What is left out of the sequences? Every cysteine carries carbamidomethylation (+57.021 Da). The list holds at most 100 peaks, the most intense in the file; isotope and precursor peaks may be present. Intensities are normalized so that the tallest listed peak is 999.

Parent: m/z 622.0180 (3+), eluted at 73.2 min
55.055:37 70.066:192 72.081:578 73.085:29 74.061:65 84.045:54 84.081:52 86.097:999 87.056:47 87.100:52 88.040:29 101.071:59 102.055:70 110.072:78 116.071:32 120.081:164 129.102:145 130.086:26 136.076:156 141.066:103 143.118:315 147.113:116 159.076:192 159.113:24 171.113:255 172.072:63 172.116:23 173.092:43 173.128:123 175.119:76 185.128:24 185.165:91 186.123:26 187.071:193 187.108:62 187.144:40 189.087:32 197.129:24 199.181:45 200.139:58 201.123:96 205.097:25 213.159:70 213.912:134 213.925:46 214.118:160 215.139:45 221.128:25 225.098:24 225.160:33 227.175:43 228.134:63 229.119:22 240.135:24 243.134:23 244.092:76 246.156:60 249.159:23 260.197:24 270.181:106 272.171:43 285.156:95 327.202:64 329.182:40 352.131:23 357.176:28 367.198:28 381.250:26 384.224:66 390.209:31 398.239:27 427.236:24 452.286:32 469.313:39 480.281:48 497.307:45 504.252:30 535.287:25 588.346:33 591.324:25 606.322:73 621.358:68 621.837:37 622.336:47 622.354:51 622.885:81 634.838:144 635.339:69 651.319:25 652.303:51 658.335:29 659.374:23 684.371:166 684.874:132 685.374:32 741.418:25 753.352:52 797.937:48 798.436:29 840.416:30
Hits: {"GIVNIVSTQVHQTGGVVR": "99%"}
Modifications: none
Formula: C80H138N26O25
Calculated monoisotopic mass: 1863.0326 Da
Mass error: -0.3 ppm
Bonds covered: 9 of 17
Source protein: Small subunit ribosomal protein S6 (CNAG_02136, J9VN51)
Organism: Cryptococcus neoformans
Residues whose order the peaks leave open: G1-I2, T8-V10, H11-Q12, T13-V17
Fragment matches: 72.08 -> immonium V; 73.09 -> immonium V iso1; 74.06 -> immonium T; 84.05 -> immonium Q-NH3; 86.10 -> immonium L/I; 87.06 -> immonium N; 87.10 -> immonium L/I iso1; 101.07 -> immonium Q; 110.07 -> immonium H; 141.07 -> int(TG-H2O); 143.12 -> a2; 159.08 -> int(TG); 159.11 -> int(VS-CO); 171.11 -> b2; 172.12 -> b2 iso1; 175.12 -> y1; 185.17 -> int(IV-CO); 186.12 -> int(VN-CO); 187.11 -> int(VS); 189.09 -> int(ST); 200.14 -> int(NI-CO); 213.16 -> int(IV); 214.12 -> int(VN); 228.13 -> int(NI); 270.18 -> b3; 327.20 -> int(IVN); 329.18 -> int(TQV); 367.20 -> b4-NH3; 384.22 -> b4; 427.24 -> y8 2+; 469.31 -> a5; 480.28 -> b5-NH3; 497.31 -> b5; 588.35 -> y6; 591.32 -> y11 2+; 634.84 -> y12 2+; 635.34 -> y12 2+ iso1; 684.37 -> y13 2+; 684.87 -> y13 2+ iso1; 685.37 -> y13 2+ iso2; 797.94 -> y15 2+; 798.44 -> y15 2+ iso1

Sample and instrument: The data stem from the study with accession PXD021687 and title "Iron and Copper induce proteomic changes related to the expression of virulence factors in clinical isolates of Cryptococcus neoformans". Organism of origin: Cryptococcus neoformans VNI. Recorded for this sample: strain: clinical isolate 2807 (VNI); material: cytoplasmic protein extract of yeast cells; medium: minimal medium. Digest: trypsin. Measurements were performed with Q Exactive HF as the instrument.